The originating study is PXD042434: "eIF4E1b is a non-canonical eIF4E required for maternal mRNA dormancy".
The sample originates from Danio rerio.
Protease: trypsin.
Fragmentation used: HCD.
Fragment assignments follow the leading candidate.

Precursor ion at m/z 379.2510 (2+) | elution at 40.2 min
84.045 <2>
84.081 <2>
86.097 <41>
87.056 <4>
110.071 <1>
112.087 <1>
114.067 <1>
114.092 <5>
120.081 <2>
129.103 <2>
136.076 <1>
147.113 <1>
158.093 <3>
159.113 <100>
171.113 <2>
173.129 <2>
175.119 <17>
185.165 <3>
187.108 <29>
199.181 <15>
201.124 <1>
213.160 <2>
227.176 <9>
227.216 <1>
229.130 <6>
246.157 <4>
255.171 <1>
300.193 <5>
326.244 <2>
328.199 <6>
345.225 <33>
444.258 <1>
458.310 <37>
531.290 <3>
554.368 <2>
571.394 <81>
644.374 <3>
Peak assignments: 175.119: y1, 246.157: y2, 345.225: y3, 458.310: y4, 571.394: y5, 187.108: b2, 300.193: b3, 158.093: y1-17, 229.130: y2-17, 328.199: y3-17, 554.368: y5-17, 159.113: a2, 171.113: int VA, 185.165: int VL-28, 199.181: int LI-28, 213.160: int VL, 227.176: int LI, 326.244: int VLI, 86.097: imm(L/I), 112.087: imm(R-17)
Top hit: SVLIVAR
Match confidence: high
Alternatives: -
Modified residues: none
Calculated mass: 756.4858 Da
Mass error: +2.2 ppm
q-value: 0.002
Measured neutral mass: 756.487 Da
Specificity: one end was not made by the enzyme